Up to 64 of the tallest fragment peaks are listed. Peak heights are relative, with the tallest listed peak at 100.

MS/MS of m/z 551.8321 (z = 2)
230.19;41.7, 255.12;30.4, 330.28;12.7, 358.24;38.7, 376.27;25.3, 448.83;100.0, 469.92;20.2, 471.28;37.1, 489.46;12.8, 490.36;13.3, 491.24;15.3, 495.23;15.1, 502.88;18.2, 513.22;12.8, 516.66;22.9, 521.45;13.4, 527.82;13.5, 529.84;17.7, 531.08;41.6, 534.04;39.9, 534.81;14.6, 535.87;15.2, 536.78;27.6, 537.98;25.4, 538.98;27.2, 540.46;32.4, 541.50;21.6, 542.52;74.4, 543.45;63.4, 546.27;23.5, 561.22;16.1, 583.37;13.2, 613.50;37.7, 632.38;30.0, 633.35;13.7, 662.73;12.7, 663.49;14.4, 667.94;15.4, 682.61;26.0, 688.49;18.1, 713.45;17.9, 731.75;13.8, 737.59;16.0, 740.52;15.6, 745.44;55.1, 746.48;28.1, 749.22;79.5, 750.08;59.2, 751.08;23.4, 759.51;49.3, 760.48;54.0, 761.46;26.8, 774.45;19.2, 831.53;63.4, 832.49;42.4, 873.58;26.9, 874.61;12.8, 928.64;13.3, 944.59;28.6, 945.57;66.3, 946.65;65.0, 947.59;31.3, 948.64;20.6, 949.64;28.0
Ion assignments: y4 (490.36) | y5 (561.22) | y6 (632.38) | y7 (745.44) | b1 (358.24) | b2 (471.28) | b4 (613.50) | b5 (760.48) | b6 (831.53) | b7 (928.64) | a1 (330.28) | y6+i (633.35) | y7+i (746.48) | b5+i (761.46) | b6+i (832.49)
Plausible peptides: {"[TMT6plex]-QLAAFAPR": "near certain"}
Molecular formula: C48[13C]4H84N13[15N]O12
Precursor mass error: -0.1 ppm
Intensity explained: 25%
Bond coverage: 7 of 7
Protein's organism: Homo sapiens
Order taken from the database: none

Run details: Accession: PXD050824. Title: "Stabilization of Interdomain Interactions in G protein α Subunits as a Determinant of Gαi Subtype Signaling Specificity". This sample is of Homo sapiens origin. Peptides were produced with trypsin as the protease. Mass spectrometer: Orbitrap Fusion. Fragmentation method: CID. Low-resolution MS/MS; allow 0.5 m/z on fragment masses.